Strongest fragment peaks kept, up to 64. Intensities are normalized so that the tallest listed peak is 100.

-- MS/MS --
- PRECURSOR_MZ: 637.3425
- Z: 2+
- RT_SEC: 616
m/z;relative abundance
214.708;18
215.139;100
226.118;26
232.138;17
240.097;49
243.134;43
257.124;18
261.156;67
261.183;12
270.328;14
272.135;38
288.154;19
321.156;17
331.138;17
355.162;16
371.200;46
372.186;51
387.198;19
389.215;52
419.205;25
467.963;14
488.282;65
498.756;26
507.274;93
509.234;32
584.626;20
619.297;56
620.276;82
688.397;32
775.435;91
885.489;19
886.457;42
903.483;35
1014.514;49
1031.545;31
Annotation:
* 215.14 = a2
* 243.13 = b2
* 257.12 = internal QQ
* 261.16 = y2
* 288.15 = internal SK[+72.0211]
* 372.19 = y3-NH3
* 389.22 = y3
* 488.28 = y4
* 498.76 = b8-NH3²⁺
* 507.27 = b8²⁺
* 688.40 = y5
* 775.44 = y6
* 885.49 = y7-H2O
* 886.46 = y7-NH3
* 903.48 = y7
* 1014.51 = y8-NH3
* 1031.55 = y8
Assignment: LEQQSK[+72.0211]VQNK
Confidence: leaning
Observed mass: 1272.670 Da

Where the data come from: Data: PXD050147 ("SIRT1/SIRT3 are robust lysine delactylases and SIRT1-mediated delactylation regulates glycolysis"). Organism: Homo sapiens. The sample: strain: HepG2; material: cells; health: hepatoblastoma; genotype: SIRT1 knockout; extract: lysine lactylation peptide enrichment (pan anti-Kla). The digest was prepared with trypsin. Which instrument and fragmentation? Q Exactive HF and HCD.